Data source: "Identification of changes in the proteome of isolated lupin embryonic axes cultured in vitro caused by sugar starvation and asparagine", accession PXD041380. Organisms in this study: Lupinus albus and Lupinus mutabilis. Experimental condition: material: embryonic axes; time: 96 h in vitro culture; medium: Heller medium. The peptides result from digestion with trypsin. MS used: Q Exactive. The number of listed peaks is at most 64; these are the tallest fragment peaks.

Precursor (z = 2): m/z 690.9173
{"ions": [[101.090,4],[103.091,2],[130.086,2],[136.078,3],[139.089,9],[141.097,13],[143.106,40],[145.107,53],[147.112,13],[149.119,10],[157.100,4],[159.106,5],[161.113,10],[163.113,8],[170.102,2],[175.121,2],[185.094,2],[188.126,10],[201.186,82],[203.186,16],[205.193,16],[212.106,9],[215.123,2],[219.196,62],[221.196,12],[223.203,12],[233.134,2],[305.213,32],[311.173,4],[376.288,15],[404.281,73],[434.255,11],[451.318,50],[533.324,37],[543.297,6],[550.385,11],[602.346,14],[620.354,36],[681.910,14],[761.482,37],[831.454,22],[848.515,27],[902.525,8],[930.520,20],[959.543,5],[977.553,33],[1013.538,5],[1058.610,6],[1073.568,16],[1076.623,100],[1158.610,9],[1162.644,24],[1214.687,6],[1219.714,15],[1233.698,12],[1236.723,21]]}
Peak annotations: intact tag = 305.213; int(PNV) = 311.173; a1 = 376.288; b1 = 404.281; y1 = 451.318; b2 = 533.324; y2 = 550.385; b3-18 = 602.346; b3 = 620.354; precursor-18^2 = 681.910; y4 = 761.482; b5 = 831.454; y5 = 848.515; a6 = 902.525; b6 = 930.520; y6-18 = 959.543; y6 = 977.553
ID: [+304.2054]-VESPNVK[+304.2054]
Probability correct: 0.99
Also possible: none
Modifications: an iTRAQ 8-plex tag on the N-terminus and an iTRAQ 8-plex tag on K7 | Precursor mass error: -2.4 ppm | Matched intensity: 41% | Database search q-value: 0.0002 | Precursor neutral mass: 1379.820 Da | Order not fixed by the main ion series: P4-N5